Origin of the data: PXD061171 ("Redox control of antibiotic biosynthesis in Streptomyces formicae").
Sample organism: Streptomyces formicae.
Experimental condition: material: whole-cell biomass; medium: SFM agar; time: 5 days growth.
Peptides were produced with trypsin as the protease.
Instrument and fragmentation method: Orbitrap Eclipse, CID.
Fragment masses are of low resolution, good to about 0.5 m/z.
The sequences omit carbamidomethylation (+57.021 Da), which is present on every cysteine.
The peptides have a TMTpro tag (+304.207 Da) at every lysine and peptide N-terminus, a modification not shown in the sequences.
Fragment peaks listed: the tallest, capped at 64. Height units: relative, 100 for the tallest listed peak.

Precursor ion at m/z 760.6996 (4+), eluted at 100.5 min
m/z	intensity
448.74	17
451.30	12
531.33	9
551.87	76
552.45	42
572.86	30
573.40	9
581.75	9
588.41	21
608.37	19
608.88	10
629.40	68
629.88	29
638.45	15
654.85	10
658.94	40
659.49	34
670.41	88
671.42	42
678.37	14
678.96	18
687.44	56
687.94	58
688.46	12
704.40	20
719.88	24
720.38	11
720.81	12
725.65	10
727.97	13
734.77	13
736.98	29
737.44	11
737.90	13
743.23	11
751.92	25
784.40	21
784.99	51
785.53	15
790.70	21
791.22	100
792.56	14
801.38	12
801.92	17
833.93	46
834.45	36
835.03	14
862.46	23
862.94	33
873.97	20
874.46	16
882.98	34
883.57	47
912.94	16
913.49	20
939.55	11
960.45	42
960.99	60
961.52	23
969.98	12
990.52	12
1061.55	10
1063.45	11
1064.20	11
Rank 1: AIVGPTAFTLYEVGTIKPLDGLR - very high, 99%
Molecular formula: C129[13C]14H233N29[15N]4O38
Calculated mass: 3038.7665 Da
Backbone bonds with an ion: 12 of 22
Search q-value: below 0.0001
Source protein: Diaminopimelate decarboxylase (lysA, A0A291QFJ8)
Position in protein: 324-346
Species: Streptomyces formicae
Residues the ladder does not order: A1-V3, G4-F8, L19-R23
Fragment annotation: 670.41: y6; 551.87: y7++; 687.44: y10++; 833.93: b13++; 671.42: y6 M+1; 658.94: y9++; 882.98: y13++; 862.94: b14++; 736.98: y11++; 719.88: b11++; 784.40: b12++; 588.41: b3; 912.94: b15++; 939.55: y14++; 1061.55: b8; 573.40: y5